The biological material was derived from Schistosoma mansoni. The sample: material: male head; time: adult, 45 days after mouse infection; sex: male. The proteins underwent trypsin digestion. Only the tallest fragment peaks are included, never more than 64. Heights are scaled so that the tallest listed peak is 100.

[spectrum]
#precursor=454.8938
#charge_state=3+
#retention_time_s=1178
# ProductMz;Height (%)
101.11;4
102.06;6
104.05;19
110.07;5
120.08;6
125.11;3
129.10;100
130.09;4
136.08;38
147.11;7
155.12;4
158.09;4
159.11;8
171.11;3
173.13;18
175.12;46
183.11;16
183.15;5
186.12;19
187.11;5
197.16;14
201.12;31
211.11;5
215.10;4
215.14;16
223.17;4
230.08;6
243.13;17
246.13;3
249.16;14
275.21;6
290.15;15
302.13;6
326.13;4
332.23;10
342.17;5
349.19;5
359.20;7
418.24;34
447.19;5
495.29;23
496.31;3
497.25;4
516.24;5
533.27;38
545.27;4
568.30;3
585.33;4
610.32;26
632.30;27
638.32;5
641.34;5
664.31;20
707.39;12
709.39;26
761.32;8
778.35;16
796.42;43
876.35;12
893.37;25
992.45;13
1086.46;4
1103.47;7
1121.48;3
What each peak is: a1 (101.11); imm. E (102.06); imm. M (104.05); y1-NH3 (158.09); y1 (175.12); y2 (290.15); y3 (418.24); y7^2+ (447.19); y4-NH3 (516.24); y4 (533.27); b5-NH3 (568.30); b5 (585.33); y5 (664.31); y6-NH3 (761.32); y6 (778.35); y7-NH3 (876.35); y7 (893.37); y8 (992.45); y9-H2O (1103.47); y9 (1121.48)
Top candidate: KIEVDNMDKDR (very strong, 99%)
Mass error: -1.0 ppm
Matched intensity: 33%
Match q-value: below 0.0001
Neutral mass: 1361.660 Da
Probably mixed in: LSVDYGKK/2 at m/z 455.26, with y1 (147.11); b2 (201.12); y2 (275.21); y3 (332.23); y4 (495.29); y5 (610.32); y6 (709.39); y7 (796.42)